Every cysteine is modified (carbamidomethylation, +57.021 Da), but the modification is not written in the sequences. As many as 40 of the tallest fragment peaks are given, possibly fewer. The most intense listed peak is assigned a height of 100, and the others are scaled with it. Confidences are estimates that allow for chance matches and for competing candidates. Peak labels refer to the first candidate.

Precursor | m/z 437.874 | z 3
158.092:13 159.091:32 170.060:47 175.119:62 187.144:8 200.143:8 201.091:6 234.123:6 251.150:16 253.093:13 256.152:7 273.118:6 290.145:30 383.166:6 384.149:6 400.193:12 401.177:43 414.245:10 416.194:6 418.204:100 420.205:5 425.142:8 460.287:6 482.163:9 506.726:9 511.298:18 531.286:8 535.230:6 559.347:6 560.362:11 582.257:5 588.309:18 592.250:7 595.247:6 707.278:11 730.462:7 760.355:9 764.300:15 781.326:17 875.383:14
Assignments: y1 +R at 175.119, y2 +D at 290.145, y3 +Q at 418.204, y4 +L at 531.286, y5 +G at 588.309, y7 +GD at 760.355, y8 +D at 875.383, y9^2 +H at 506.726, b7 at 781.326, y1-NH3 at 158.092, y2-NH3 at 273.118, y3-H2O at 400.193, y3-NH3 at 401.177, y3-NH3^2 at 201.091, int(LH) at 251.150, int(HD) at 253.093, int(HDGD) at 425.142, W immonium at 159.091
Proposed peptides:
- WLHDGDGLQDR	secure, 99%
Modified residues: none | Chemical formula: C56H82N18O19 | Matched intensity: 66% | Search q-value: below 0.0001 | Source protein: Methionine--tRNA ligase (metG, Q5LTL1) | Protein positions: 221-231 | Neutral mass: 1310.600 Da | Order not shown by the fragments: W1-L2, G5-D6

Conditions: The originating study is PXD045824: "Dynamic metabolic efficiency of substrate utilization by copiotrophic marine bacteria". The study covers Alteromonas macleodii and Ruegeria pomeroyi DSS-3. The sample: strain: DSS-3; material: cells; medium: acetate. Cleavage enzyme: trypsin. Recorded on Orbitrap Fusion.